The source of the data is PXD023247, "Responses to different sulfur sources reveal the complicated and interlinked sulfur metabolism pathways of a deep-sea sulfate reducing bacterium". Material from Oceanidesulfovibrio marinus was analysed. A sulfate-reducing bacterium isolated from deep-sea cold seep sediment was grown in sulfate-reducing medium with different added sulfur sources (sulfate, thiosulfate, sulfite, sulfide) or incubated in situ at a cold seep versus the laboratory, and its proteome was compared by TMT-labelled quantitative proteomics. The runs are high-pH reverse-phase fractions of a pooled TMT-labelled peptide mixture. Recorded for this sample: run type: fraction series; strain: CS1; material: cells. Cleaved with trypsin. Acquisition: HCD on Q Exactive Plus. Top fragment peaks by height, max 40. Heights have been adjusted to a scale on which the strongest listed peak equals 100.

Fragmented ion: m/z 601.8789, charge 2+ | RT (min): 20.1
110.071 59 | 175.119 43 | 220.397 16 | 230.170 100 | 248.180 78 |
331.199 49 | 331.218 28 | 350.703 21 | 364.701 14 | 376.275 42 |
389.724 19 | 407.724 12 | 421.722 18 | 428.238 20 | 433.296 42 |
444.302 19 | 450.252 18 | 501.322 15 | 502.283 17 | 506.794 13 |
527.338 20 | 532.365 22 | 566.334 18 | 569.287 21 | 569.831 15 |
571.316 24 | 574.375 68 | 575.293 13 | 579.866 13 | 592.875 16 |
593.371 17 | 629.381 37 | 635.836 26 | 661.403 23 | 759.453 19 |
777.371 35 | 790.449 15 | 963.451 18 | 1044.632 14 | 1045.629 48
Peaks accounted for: 230.170 [whole tag], 331.218 [b(1)], 376.275 [y(1)], 444.302 [b(2)], 501.322 [b(3)], 574.375 [y(3)], 592.875 [prec-H2O++], 593.371 [prec-NH3++], 629.381 [b(4)], 759.453 [y(5)]
Candidate sequences:
* [TMT6plex]-TLGQPTK[TMT6plex] | firm, 98%
Elemental formula: C48[13C]8H97N11[15N]2O15; Mass error: -0.3 ppm; Share of listed intensity explained: 32%; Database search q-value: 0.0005; Organism: Oceanidesulfovibrio marinus; Precursor neutral mass: 1201.743 Da; Residues the ladder does not order: P5-T6